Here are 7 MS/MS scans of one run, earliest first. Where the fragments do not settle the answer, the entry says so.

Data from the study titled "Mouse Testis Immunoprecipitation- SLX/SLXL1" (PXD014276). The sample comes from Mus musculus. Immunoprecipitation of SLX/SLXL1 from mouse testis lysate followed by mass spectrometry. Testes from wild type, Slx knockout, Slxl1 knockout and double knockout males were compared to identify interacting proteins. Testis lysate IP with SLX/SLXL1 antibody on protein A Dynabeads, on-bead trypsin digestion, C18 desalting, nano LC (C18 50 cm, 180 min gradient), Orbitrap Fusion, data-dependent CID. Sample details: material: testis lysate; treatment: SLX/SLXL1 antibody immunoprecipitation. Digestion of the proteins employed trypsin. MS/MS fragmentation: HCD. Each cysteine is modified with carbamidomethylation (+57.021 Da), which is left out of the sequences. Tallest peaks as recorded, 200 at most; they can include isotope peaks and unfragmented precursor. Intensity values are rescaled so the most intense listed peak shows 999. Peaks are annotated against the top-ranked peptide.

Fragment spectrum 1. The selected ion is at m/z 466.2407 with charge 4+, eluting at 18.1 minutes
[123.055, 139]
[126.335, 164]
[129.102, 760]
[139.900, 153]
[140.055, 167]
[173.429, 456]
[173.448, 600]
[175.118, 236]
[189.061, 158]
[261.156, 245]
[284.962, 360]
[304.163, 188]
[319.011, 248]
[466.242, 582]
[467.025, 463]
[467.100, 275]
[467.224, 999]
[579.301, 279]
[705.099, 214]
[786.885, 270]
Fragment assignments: no assignments
Peptide candidates: no confident match

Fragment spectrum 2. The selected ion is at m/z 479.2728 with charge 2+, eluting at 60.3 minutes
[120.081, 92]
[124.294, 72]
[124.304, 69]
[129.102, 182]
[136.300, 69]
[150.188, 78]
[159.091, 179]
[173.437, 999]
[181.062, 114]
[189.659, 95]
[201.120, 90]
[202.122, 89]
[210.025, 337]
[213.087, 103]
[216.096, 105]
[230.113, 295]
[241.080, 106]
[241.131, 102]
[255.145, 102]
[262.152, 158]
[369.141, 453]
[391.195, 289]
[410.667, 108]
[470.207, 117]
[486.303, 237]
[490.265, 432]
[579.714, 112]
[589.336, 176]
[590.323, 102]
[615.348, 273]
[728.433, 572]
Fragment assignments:
  486.30 y(4)+
  615.35 y(5)+ +E
  728.43 y(6)+ +L
  230.11 b(2)+ +TQ
  255.15 y(2)-NH3+
  213.09 b(2)-NH3+
Peptide candidates: {"TQLEITPR": 0.85}
Bond coverage: 3 of 7; Source protein: PDZ domain-containing protein 2 (Pdzd2, E9Q1M1); Species: Mus musculus; Order taken from the database: T1-Q2, I5-R8

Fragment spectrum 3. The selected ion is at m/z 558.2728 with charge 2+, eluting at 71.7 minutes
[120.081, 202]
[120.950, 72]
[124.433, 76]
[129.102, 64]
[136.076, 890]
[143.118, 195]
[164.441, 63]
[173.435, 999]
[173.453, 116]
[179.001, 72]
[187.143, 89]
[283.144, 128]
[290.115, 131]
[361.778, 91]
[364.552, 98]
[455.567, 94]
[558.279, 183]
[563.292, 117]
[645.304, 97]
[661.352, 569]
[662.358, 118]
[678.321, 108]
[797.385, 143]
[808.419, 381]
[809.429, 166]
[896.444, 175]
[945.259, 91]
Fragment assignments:
  661.35 y(6)+
  808.42 y(7)+ +F
  129.10 y(1)-H2O+
  290.12 b(3)-H2O+
  120.08 imm F
  136.08 imm Y
  662.36 y(6)+ M+1
  809.43 y(7)+ M+1
Peptide candidates: {"GSYFGTENLK": 0.60}

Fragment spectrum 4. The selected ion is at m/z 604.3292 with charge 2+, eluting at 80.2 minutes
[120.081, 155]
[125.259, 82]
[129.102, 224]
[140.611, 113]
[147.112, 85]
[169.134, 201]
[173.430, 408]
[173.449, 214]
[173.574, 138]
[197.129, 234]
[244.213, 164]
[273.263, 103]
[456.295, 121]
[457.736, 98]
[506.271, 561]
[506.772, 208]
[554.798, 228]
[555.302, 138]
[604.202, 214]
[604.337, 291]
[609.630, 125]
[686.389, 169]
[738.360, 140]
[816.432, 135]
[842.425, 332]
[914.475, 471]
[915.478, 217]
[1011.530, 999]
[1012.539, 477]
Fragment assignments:
  456.30 y(4)+
  686.39 y(6)+ +TE
  914.48 y(8)+ +PM
  457.74 y(8)++
  1011.53 y(9)+ +P
  506.27 y(9)++
  554.80 y(10)++ +P
  197.13 b(2)+ +VP
  169.13 a(2)+
  506.77 y(9)++ M+1
  555.30 y(10)++ M+1
  915.48 y(8)+ M+1
  1012.54 y(9)+ M+1
Peptide candidates: {"VPPPMTEAIPR": 0.95}
Bond coverage: 5 of 10; Source protein: C2 domain-containing protein 3 (C2cd3, Q52KB6); Species: Mus musculus; Order taken from the database: P4-M5, T6-E7, A8-R11

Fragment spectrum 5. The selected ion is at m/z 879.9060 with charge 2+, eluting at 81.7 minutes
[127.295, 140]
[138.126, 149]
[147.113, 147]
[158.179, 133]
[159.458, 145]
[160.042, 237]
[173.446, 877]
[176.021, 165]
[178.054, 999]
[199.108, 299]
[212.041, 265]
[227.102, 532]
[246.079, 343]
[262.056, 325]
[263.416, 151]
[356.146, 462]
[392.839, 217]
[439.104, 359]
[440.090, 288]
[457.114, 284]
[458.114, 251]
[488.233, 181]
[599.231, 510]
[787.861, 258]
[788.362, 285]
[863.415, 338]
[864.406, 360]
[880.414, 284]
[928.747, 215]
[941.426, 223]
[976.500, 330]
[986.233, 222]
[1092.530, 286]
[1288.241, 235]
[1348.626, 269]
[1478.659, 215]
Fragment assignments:
  147.11 y(1)+ +K
  863.42 y(7)+
  976.50 y(8)+ +L
  1348.63 y(11)+ +EQD
  787.86 y(13)++ +PE
  488.23 y(4)-NH3+
  788.36 y(13)++ M+1
Peptide candidates: {"(+42.01)-AAPEEQDLTQEQTEK": 0.90}
Bond coverage: 5 of 14; Source protein: FAS-associated factor 2 (Faf2, Q3TDN2); Species: Mus musculus; Order taken from the database: A1-A2, P3-E4, E5-D7, T9-E14

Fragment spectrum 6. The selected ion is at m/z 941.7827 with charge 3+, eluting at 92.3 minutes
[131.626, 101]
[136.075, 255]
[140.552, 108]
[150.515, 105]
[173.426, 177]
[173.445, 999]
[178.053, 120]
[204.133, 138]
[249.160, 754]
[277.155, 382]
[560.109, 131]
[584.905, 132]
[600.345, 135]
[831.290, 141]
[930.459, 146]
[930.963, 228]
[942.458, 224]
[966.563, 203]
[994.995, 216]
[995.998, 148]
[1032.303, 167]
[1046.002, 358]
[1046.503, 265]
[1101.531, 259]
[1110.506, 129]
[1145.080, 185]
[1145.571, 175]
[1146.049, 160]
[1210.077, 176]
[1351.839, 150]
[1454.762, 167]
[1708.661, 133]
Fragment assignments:
  204.13 y(2)+ +GK
  600.35 y(6)+
  966.56 y(9)+ +RPL
  930.46 y(16)++
  995.00 y(17)++ +E
  277.16 b(2)+ +LY
  249.16 a(2)+
  136.08 imm Y
  930.96 y(16)++ M+1
Peptide candidates: {"LYEEAQTEENYTEQERPLGPLEGK": 0.90}
Bond coverage: 6 of 23; Source protein: Testis expressed gene 21 (Tex21, Q9R0U9); Species: Mus musculus; Order taken from the database: L1-Y2, E3-T7, E9-E15, R16-L18, G19-E22, G23-K24

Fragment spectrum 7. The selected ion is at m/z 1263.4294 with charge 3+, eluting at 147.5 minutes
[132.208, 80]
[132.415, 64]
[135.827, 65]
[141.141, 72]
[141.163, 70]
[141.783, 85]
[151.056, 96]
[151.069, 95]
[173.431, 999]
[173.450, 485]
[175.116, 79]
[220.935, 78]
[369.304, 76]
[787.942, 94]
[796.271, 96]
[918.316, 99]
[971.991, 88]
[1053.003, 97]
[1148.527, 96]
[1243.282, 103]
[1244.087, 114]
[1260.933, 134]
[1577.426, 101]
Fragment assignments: no assignments
Peptide candidates: unidentified